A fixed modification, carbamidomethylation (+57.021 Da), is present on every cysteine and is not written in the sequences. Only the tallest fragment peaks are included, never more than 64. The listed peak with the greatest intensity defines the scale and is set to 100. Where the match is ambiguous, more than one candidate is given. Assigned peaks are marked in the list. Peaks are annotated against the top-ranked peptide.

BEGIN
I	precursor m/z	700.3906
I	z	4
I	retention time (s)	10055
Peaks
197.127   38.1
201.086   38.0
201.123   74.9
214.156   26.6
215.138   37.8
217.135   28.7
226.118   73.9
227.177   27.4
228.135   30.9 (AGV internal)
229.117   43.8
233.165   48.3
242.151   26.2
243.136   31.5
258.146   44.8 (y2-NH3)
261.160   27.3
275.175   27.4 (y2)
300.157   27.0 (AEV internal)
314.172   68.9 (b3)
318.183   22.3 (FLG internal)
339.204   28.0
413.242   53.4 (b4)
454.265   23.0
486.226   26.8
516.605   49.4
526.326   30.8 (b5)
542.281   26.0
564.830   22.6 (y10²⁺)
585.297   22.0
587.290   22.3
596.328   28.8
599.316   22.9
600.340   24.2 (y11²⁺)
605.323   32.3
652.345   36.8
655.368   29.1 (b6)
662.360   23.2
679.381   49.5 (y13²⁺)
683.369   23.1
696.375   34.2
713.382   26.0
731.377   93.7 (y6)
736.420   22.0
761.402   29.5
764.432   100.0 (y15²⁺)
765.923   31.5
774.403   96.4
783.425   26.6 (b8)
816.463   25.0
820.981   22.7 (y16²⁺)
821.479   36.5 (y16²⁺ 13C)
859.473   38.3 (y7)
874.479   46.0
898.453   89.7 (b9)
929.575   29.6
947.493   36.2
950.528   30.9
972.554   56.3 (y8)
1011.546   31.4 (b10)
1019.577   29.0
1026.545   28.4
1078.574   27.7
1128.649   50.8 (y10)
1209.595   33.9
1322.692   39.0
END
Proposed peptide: LAEVIEGADIFLGLSAAGVLKPEMVQK [very high, 99%]
PTMs: none
Monoisotopic mass: 2797.5300 Da
Precursor mass error: +1.2 ppm
Share of listed intensity explained: 40%
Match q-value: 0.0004
Source protein: Fused malic enzyme oxidoreductase phosphotransacetylase (maeB1, Q1LIV8)
Protein's organism: Cupriavidus metallidurans
Measured neutral mass: 2797.533 Da
Order not shown by the fragments: L1-E3, G7-A8, G13-L14, S15-A16, G18-V19, P22-V25, Q26-K27

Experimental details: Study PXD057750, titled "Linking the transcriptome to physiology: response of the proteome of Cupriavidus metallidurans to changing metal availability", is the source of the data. Sample source (organism): Cupriavidus metallidurans CH34. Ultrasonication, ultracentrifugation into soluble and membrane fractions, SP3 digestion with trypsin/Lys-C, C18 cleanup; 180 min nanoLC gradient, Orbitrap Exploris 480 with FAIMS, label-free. Experimental condition: medium: Tris-buffered mineral salt medium with sodium gluconate. The protease used was trypsin. Tandem mass spectra were obtained on Orbitrap Exploris 480 by means of HCD fragmentation.